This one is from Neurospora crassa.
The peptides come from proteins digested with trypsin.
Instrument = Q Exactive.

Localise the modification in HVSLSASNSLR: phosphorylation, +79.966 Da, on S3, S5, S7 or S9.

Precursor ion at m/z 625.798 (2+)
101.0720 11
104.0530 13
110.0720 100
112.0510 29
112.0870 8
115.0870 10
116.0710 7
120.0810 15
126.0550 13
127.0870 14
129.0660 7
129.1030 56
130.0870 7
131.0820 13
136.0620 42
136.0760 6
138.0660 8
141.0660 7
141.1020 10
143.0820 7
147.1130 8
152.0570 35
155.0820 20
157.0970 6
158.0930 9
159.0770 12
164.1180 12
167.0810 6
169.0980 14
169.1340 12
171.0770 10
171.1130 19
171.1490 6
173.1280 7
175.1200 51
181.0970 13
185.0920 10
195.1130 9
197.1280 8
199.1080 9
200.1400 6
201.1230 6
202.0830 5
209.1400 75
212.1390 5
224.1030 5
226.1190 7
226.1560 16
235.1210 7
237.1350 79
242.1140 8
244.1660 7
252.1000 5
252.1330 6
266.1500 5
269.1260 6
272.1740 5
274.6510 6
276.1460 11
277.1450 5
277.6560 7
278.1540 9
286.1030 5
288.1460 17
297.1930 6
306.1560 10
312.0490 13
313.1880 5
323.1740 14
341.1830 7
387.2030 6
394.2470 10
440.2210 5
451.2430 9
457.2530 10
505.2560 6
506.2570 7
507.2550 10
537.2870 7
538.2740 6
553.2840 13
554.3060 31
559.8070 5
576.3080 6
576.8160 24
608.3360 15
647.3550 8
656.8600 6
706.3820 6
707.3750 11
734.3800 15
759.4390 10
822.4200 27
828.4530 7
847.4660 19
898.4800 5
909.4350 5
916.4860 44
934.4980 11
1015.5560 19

It is on S3, making the peptide HVS(ph)LSASNSLR. What is seen for y7 at 734.3800 and y8 at 847.4660 fits S3 and does not fit S5. Placement on S3 fits y6 at 647.3550, y7 at 734.3800 and y8 at 847.4660; placement on S7 does not. Fits S3, not S9: y6 at 647.3550, y7 at 734.3800 and y8 at 847.4660.

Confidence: 99%
Fragment assignments: y1 = 175.1200, y5 = 576.3080, y6 = 647.3550, y7 = 734.3800, y8 = 847.4660, b2 = 237.1350, y1-NH3 = 158.0930, y9-H3PO4 = 916.4860, y10-H3PO4 = 1015.5560, b3-H3PO4 = 306.1560, a2 = 209.1400, precursor-H3PO4++ = 576.8160, imm. H = 110.0720, imm. R-NH3 = 112.0870